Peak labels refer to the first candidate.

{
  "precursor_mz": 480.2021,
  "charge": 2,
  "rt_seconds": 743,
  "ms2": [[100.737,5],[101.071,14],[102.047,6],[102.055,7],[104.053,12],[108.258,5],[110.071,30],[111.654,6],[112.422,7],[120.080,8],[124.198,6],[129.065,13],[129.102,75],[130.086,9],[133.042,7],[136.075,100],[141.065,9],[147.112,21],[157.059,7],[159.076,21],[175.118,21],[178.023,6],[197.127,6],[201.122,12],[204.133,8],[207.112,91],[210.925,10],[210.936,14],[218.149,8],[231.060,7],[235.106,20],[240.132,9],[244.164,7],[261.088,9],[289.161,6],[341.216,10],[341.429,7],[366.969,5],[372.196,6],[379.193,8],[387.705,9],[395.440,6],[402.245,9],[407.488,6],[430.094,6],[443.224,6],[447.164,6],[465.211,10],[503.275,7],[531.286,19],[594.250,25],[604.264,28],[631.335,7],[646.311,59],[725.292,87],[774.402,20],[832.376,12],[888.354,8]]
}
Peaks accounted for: 147.112: y1, 218.149: y2, 465.211: y4, 594.250: y5, 725.292: y6, 888.354: y7, 235.106: b2, 129.102: y1-H2O, 130.086: y1-NH3, 201.122: y2-NH3, 207.112: a2, 141.065: internal SA-H2O, 159.076: internal SA, 261.088: internal ME, 102.055: E immonium, 104.053: M immonium, 133.042: C(cam) immonium, 136.075: Y immonium
Rank 1: AYMEC(+57.02)SAK
Match confidence: 99%
Elemental formula: C39H62N10O14S2 | Matched intensity: 55% | Bond coverage: 6 of 7 | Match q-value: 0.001 | Termini: one end was not made by the enzyme

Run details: This one is from Actinia fragacea. Sample conditions: extract: SDT buffer protein extract, trypsin digest. The enzyme used for digestion was trypsin. These spectra were measured on Q Exactive HF.